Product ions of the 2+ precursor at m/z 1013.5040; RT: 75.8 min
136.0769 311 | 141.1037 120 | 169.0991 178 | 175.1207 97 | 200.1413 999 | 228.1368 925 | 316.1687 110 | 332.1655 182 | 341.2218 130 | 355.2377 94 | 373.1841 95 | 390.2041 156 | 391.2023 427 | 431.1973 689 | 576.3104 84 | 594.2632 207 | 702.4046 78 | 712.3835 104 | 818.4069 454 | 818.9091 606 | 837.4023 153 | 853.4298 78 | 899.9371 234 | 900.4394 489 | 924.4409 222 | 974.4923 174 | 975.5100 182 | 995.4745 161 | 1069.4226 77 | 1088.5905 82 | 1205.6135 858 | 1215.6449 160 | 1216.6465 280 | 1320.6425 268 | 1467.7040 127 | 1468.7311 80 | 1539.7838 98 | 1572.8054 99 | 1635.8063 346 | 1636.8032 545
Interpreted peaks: 390.2041 is y3 +NEK; 576.3104 is y5 +SV; 837.4023 is y8 +SSS; 924.4409 is y9 +S; 995.4745 is y10 +A; 1205.6135 is y12 +PL; 1320.6425 is y13 +D; 1467.7040 is y14 +F; 1635.8063 is y16 +PA; 818.4069 is y16^2; 899.9371 is y17^2 +Y; 228.1368 is b2 +NI; 391.2023 is b3 +Y; 1636.8032 is b16; 900.4394 is b8-H2O; 200.1413 is a2; 141.1037 is PA-CO internal; 169.0991 is PA internal; 316.1687 is PAF internal; 332.1655 is YPA internal; 431.1973 is PAFD internal; 136.0769 is Imm-Y; 818.9091 is y16^2 13C
Peptide call: NIYPAFDPLASSSSSVNEK
Confidence in the match: near certain
Could also be: none in contention
PTMs: none; Chemical formula: C89H136N22O32; Precursor mass error: +12.0 ppm; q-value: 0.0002; Observed mass: 2024.993 Da; Order not fixed by the main ion series: N1-I2, P4-A5, P8-L9, S15-V16, N17-K19

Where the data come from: The sample was digested using trypsin. The instrument was Orbitrap Fusion, and the fragmentation method was HCD.